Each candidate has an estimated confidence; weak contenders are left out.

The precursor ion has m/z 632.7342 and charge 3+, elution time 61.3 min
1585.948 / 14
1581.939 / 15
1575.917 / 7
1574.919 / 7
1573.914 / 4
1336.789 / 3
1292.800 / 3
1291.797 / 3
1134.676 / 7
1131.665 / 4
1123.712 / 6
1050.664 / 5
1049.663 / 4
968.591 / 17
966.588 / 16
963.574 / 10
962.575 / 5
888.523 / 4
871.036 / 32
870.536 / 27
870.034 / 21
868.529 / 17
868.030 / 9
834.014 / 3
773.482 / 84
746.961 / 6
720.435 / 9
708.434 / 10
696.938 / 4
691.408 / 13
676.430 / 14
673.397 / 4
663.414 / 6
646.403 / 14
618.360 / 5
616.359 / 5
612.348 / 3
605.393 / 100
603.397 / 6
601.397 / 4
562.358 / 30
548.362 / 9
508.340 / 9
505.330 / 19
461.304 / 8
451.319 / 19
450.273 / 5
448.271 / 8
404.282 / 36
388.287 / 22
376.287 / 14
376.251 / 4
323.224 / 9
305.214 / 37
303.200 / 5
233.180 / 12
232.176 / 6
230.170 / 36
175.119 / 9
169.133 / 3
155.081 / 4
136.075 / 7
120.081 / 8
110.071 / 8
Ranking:
* (+304.21)-VTWK(+304.21)PAPGK(+304.21): 0.99
Modified residues: a TMTpro tag on the N-terminus, a TMTpro tag on K4 and a TMTpro tag on K9
Error: -0.4 ppm
Share of listed intensity explained: 52%
Backbone bonds with an ion: 8 of 8
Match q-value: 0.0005
Protein: Collagen alpha-1(XII) chain (COL12A1, Q99715)
Precursor neutral mass: 1895.181 Da
Peak labels: 155.081 -> internal-PG; 303.200 -> y3(2+); 305.214 -> whole tag; 376.287 -> a1; 404.282 -> b1; 451.319 -> y1; 505.330 -> b2; 508.340 -> y2; 562.358 -> b4(2+); 601.397 -> internal-K(+304.21)PA; 603.397 -> y6(2+); 605.393 -> y3; 646.403 -> b6(2+); 663.414 -> a3; 673.397 -> b3-H2O; 676.430 -> y4; 691.408 -> b3; 720.435 -> internal-TWK(+304.21); 746.961 -> y8(2+); 773.482 -> y5; 1123.712 -> b4; 1291.797 -> b6; 1292.800 -> b6+i

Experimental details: Species: Homo sapiens. The protease here was trypsin. Precursors were fragmented using HCD; instrument: Orbitrap Exploris 480.